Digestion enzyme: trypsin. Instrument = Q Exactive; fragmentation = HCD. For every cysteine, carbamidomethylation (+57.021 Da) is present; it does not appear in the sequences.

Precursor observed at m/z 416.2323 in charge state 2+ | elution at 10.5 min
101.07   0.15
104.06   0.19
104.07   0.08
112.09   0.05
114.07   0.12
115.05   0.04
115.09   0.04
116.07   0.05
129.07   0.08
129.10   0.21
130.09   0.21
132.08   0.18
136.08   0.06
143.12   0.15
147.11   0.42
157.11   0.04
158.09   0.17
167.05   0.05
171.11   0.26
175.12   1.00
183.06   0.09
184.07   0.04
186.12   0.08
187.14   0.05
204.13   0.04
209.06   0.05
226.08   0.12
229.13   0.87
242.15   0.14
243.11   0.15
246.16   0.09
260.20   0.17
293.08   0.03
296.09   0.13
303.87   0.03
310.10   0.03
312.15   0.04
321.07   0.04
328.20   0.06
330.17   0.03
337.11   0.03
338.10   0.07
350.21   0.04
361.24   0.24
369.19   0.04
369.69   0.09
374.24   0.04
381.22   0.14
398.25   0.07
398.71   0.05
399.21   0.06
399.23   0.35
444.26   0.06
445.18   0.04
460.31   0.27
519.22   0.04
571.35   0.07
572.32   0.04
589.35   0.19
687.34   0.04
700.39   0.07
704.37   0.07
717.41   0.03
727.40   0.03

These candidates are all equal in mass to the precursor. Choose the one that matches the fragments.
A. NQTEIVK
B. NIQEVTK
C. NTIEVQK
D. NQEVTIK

D (NQEVTIK). Ion types: b and y; matched: 4 for A, 2 for B, 3 for C and 7 for D.

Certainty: confident, 99%
Matched peaks:
147.11	y1
460.31	y4
361.24	y3
130.09	y1-17
129.10	y1-18
589.35	y5
260.20	y2
243.11	b2
101.07	imm(Q)
226.08	b2-17
571.35	y5-18
700.39	y6-17
350.21	y6-18^2
312.15	int EVT-18
572.32	y5-17
330.17	int EVT
717.41	y6